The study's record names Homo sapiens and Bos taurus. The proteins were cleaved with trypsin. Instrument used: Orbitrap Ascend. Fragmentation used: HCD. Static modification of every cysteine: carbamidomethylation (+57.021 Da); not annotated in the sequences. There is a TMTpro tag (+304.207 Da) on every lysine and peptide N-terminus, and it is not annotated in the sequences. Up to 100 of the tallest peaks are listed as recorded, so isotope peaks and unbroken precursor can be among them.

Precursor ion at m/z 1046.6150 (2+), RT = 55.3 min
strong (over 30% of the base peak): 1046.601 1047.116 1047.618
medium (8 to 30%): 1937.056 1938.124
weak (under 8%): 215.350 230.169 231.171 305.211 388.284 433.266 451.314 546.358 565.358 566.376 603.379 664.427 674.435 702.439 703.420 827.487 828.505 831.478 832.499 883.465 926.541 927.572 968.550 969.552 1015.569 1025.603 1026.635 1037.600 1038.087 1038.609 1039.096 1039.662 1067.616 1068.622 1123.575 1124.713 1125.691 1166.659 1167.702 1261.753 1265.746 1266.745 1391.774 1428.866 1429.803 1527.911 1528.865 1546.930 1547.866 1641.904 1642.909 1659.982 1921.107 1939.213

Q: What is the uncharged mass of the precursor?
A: It is 2091.215 Da, since (m/z − 1.00728) × 2 gives that value.

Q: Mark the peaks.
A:
305.21: tag ion
433.27: b(1)
451.31: y(1)
546.36: b(2)
565.36: y(2)
603.38: b(3)
664.43: y(3)
702.44: b(4)
827.49: y(4)
831.48: b(5)
926.54: y(5)
968.55: b(6)
969.55: b(6) isotope
1037.60: precursor-H2O 2+
1038.09: precursor-NH3 2+
1067.62: b(7)
1068.62: b(7) isotope
1124.71: y(7)
1166.66: b(8)
1261.75: y(8)
1265.75: b(9)
1266.75: b(9) isotope
1527.91: b(11)
1528.87: y(11)-H2O
1641.90: b(12)
1642.91: y(12)-NH3
1659.98: y(12)

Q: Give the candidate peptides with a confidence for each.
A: {"QIGVEHVVVYVNK": "very strong, 99%"}

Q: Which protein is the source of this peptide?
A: Elongation factor Tu, mitochondrial (TUFM, P49411, Homo sapiens), residues 173 to 185; it is shared, with other genes numbering 1.

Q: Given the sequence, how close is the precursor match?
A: Expected m/z 1046.6242; deviation -8.7 ppm.

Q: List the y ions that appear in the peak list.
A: y1, y2, y3, y4, y5, y7, y8 and y12.

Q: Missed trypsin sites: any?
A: None present.